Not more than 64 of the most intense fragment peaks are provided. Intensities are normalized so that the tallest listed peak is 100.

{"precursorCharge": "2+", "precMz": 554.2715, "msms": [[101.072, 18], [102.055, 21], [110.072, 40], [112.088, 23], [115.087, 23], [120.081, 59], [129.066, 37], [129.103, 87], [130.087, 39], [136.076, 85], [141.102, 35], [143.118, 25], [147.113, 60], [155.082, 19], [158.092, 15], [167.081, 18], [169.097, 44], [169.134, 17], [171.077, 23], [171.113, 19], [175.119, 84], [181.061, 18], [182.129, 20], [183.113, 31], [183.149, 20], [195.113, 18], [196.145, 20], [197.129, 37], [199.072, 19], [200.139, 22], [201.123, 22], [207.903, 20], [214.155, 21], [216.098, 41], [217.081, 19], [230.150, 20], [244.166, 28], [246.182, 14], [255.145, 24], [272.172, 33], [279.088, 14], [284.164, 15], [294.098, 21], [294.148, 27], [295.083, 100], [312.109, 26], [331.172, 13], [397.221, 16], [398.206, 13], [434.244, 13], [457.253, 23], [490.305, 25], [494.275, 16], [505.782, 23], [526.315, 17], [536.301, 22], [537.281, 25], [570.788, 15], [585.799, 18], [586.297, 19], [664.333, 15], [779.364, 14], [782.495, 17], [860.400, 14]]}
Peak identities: 147.113 -> y1 +K, 246.182 -> y2 +V, 434.244 -> y4 +GM, 664.333 -> y6 +TE, 779.364 -> y7 +D, 216.098 -> b2 +TN, 129.103 -> y1-H2O, 130.087 -> y1-NH3, 199.072 -> b2-NH3, 102.055 -> immonium E
Hits:
1) TNLDTEGMVK, probability 90%
Modifications: none
Formula: C45H78N12O18S
Calculated mass: 1106.5278 Da
Matched intensity: 18%
From protein: Dihydrolipoyl dehydrogenase (NCU02407, Q7S477)
Location: 427-436
Species: Neurospora crassa

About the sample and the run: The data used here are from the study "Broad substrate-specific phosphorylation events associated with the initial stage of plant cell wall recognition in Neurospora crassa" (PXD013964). This sample is of Neurospora crassa origin. The digesting enzyme was trypsin. The spectra were recorded on Q Exactive.